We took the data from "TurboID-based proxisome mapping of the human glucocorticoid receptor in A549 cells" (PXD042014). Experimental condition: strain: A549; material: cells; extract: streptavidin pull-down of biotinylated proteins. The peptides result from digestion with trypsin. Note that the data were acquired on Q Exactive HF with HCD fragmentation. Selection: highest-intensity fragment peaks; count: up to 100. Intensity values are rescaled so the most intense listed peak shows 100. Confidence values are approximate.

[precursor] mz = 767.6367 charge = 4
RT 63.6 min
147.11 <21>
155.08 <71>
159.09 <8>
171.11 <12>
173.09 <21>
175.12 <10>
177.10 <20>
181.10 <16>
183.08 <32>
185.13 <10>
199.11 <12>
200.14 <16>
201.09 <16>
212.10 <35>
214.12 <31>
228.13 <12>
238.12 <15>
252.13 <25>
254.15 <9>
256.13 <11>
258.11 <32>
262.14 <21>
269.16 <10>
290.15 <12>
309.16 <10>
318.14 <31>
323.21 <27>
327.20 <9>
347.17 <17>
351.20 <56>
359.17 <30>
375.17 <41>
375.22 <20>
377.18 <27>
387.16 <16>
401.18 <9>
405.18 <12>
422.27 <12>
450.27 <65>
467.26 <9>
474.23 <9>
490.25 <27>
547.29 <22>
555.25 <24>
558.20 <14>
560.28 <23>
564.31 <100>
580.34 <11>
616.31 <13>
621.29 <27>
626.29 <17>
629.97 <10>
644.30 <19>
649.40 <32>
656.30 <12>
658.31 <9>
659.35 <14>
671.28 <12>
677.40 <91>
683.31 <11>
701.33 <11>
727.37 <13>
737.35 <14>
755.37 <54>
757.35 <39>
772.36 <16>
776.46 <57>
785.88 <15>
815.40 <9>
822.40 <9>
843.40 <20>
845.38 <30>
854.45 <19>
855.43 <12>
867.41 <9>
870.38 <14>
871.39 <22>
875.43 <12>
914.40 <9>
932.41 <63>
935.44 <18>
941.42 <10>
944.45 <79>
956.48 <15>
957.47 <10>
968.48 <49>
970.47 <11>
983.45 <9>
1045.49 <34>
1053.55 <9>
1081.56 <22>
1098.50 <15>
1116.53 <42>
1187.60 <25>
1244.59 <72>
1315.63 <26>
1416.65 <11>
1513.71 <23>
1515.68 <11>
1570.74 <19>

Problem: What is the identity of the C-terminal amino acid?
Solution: K, that is, lysine.

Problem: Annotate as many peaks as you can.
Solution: y1 at 147.11, y2 at 262.14, y3 at 375.22, y4 at 490.25, y5 at 621.29, y7 at 845.38, y8 at 932.41, y9 at 1045.49, y10 at 1116.53, y12 at 1244.59, y13 at 1315.63, y13 2+ at 658.31, y14 at 1416.65, y15 at 1513.71, y16 at 1570.74, y16 2+ at 785.88, y17 2+ at 867.41, y19 2+ at 944.45, y19 3+ at 629.97, y29 3+ at 956.48, b2 at 201.09, b3 at 258.11, b4 at 405.18, b7 at 656.30, b8 at 755.37, b9 at 854.45, b10 at 968.48, b11 at 1081.56, y8-H2O at 914.40, y19-H2O 2+ at 935.44, b2-H2O at 183.08, b4-H2O at 387.16, b8-H2O at 737.35, a2 at 173.09, a4 at 377.18, a8 at 727.37, internal PG at 155.08, internal PT-CO at 171.11, internal PT-H2O at 181.10, internal AI at 185.13, internal PT at 199.11, internal NI-CO at 200.14, internal VN at 214.12, internal NI at 228.13, internal GPT-H2O at 238.12, internal PPG at 252.13, internal PGV at 254.15, internal GPT at 256.13, internal PGY at 318.14, internal VNI at 327.20, internal PPGV at 351.20, internal PGYG at 375.17, internal PPGVV at 450.27, internal PGVVN at 467.26, internal PPGVVN at 564.31, internal PGVVNI at 580.34

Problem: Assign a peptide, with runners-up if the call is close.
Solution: EAGFPPGVVNIVPGYGPTAGAAISSHMDIDK [0.99]

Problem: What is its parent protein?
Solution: Aldehyde dehydrogenase 1A1 (ALDH1A1, P00352), residues 211 to 241.